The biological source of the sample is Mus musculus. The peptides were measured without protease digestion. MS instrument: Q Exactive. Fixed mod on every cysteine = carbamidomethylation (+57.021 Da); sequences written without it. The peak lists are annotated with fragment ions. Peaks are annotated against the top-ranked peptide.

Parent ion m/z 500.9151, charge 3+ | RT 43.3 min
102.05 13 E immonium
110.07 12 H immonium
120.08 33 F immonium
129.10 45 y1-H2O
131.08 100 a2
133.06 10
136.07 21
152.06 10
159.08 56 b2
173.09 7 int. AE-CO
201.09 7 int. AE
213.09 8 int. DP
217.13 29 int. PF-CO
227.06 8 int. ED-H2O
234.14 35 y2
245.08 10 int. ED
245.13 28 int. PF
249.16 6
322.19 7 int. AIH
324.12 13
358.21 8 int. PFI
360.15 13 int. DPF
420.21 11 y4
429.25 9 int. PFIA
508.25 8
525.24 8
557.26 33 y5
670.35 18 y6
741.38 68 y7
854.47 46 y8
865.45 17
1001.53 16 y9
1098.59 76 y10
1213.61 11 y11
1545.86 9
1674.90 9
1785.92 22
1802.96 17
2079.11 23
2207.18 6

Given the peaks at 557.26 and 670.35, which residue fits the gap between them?
A gap of 113.09 fits leucine or isoleucine (L/I), residue mass 113.08.

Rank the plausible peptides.
SAEDPFIAIHADSK (very strong)

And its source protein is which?
Pancreatic alpha-amylase 2a5 (Amy2a5, P00688), residues 494 to 507; the same sequence is also encoded elsewhere (other genes: 2).

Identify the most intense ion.
The peak at m/z 131.08 comes from a2, that is, the first 2 residues (SA), charge 1+, minus CO.